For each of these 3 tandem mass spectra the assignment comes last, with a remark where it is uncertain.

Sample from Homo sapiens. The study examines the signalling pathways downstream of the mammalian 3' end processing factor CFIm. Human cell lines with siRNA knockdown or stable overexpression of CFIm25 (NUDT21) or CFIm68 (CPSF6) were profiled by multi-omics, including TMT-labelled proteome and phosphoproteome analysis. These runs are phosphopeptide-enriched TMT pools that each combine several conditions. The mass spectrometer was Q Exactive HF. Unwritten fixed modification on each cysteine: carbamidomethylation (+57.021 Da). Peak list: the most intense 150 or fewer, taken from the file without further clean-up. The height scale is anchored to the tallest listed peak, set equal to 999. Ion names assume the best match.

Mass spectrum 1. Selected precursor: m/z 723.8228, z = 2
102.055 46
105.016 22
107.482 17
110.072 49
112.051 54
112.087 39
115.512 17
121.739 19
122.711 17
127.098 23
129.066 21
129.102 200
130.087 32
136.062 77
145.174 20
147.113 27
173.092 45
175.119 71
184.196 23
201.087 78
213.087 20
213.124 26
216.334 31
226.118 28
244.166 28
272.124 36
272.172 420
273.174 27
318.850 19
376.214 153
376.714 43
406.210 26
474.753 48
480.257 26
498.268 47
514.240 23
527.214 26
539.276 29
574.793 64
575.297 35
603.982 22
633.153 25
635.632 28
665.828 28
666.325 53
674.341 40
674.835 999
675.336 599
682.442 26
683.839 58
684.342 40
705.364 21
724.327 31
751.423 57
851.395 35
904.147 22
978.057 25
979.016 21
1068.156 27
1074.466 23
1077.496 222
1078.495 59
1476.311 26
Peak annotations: -
Assignment: unidentified

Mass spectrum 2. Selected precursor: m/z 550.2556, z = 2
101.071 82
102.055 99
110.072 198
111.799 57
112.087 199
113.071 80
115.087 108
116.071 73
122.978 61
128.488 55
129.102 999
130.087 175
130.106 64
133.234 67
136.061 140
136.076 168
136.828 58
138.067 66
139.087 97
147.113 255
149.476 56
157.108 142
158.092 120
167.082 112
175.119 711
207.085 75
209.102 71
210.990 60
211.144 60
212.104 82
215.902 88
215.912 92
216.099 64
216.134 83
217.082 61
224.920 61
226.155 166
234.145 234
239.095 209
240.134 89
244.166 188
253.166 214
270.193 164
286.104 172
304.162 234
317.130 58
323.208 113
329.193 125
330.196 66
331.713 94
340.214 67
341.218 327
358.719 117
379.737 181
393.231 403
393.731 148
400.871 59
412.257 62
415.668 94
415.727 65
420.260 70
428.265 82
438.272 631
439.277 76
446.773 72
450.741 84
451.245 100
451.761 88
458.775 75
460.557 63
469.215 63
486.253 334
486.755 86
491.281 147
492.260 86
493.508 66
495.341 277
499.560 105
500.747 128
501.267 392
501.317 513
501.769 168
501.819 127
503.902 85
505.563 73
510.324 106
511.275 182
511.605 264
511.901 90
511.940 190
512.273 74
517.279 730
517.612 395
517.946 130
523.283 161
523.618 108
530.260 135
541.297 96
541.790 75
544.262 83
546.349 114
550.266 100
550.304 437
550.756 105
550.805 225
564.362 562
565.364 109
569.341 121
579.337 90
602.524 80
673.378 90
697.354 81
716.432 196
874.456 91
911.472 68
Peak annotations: -
Assignment: unidentified

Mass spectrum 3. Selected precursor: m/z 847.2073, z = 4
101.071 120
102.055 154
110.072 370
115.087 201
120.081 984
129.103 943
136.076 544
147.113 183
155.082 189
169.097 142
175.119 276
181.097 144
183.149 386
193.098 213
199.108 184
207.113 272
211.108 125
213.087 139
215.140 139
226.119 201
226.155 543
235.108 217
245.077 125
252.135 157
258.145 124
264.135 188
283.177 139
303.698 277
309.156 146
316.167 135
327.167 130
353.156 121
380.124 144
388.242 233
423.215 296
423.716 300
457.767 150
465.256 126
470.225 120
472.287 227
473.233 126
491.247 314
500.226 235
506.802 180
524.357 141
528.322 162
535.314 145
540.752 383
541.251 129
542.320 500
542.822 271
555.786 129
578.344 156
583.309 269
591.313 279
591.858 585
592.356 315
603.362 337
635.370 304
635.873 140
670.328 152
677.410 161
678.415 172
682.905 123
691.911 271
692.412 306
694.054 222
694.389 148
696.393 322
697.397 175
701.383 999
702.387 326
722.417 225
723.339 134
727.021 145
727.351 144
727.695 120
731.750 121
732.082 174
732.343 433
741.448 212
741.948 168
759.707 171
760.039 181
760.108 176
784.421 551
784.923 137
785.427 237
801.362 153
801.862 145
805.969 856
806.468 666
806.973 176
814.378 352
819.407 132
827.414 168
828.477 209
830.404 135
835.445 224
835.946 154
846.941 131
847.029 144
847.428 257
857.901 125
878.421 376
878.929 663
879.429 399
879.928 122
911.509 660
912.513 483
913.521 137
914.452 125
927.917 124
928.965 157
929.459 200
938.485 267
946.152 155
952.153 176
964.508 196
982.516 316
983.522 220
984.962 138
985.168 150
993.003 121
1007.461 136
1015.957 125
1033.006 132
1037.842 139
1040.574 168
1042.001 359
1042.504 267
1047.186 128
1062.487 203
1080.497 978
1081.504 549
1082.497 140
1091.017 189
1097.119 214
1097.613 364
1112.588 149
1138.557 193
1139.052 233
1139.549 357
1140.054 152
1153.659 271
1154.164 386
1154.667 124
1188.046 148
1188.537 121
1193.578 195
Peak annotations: -
Assignment: unidentified